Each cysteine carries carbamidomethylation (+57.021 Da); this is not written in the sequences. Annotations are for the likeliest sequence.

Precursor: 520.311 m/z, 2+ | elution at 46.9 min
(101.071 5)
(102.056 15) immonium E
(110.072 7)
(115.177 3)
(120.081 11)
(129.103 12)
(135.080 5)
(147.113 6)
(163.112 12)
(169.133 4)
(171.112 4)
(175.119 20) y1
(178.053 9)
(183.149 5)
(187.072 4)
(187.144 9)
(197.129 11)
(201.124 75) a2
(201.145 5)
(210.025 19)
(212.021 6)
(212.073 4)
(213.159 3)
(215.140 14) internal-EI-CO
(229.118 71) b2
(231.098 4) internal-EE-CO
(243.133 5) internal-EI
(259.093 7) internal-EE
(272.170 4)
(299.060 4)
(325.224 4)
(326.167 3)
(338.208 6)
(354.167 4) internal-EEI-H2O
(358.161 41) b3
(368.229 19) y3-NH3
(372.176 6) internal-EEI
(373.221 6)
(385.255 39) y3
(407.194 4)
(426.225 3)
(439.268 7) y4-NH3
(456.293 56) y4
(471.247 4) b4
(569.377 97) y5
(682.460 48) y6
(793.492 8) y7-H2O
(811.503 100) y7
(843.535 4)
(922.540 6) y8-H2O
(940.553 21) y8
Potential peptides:
1) VEEILAPLR (confident)
Modifications: none | Formula: C47H82N12O14 | Explained intensity: 78% | Backbone bonds with an ion: 7 of 8 | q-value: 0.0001 | Precursor neutral mass: 1038.607 Da | Stretches of unproven order: P7-L8

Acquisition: The proteins were cleaved with trypsin. The peptide ions were fragmented by HCD; the mass spectrometer was Q Exactive.